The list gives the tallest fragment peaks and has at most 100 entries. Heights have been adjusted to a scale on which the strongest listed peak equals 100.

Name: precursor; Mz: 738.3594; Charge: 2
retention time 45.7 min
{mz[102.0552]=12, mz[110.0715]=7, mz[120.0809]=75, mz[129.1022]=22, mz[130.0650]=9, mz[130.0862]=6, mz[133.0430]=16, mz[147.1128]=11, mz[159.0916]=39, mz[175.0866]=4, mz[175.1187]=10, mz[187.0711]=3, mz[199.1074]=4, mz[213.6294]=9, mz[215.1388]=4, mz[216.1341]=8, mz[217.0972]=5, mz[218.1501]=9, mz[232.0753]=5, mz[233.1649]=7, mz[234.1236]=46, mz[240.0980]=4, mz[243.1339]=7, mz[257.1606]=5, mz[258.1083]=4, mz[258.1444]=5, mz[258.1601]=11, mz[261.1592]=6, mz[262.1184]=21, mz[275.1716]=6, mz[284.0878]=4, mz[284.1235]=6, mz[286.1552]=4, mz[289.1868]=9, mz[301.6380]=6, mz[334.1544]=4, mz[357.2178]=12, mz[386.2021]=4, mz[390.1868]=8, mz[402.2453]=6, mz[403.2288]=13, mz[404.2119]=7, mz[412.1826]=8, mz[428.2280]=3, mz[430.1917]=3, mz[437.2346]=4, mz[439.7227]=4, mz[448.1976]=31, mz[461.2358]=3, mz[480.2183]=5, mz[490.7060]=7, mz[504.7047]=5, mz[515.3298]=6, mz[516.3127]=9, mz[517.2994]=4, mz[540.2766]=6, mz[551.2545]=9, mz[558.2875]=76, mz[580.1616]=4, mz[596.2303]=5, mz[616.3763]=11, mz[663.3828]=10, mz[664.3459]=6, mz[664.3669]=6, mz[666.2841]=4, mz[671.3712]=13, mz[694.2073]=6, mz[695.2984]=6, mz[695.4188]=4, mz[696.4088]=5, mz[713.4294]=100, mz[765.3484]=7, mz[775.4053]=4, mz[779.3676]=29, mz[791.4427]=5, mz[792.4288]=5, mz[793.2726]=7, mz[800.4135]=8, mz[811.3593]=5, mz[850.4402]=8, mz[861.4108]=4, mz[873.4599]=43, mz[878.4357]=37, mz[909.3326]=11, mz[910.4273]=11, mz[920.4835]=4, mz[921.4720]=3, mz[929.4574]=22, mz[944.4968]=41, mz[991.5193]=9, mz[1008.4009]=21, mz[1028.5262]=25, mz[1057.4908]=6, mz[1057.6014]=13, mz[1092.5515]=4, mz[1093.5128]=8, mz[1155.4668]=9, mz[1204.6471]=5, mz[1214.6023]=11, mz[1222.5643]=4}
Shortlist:
#1 NFWVEELPGEQK [99%]
Calculated mass: 1474.7092 Da
Explained intensity: 39%
Cleavages seen: 10 of 11
Ion assignments: 147.1128 y1; 275.1716 y2; 404.2119 y3; 461.2358 y4; 558.2875 y5; 671.3712 y6; 800.4135 y7; 929.4574 y8; 1028.5262 y9; 1214.6023 y10; 262.1184 b2; 448.1976 b3; 129.1022 y1-H2O; 130.0862 y1-NH3; 257.1606 y2-H2O; 258.1444 y2-NH3; 386.2021 y3-H2O; 540.2766 y5-H2O; 430.1917 b3-H2O; 234.1236 a2; 284.1235 int PGE; 412.1826 int PGEQ; 102.0552 immonium E; 120.0809 immonium F; 159.0916 immonium W
Probably co-isolated: LGEHNIDVLEGNEQFINAAK (3+, m/z 737.70): 218.1501 y2; 289.1868 y3; 403.2288 y4; 516.3127 y5; 551.2545 b5; 663.3828 y6; 779.3676 b7; 791.4427 y7; 878.4357 b8; 920.4835 y8; 991.5193 b9

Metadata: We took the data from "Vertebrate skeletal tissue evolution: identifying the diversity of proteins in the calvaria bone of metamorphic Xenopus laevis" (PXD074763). The biological material was derived from Xenopus laevis. The sample was digested using trypsin. Run on Q Exactive HF-X, fragmented with HCD.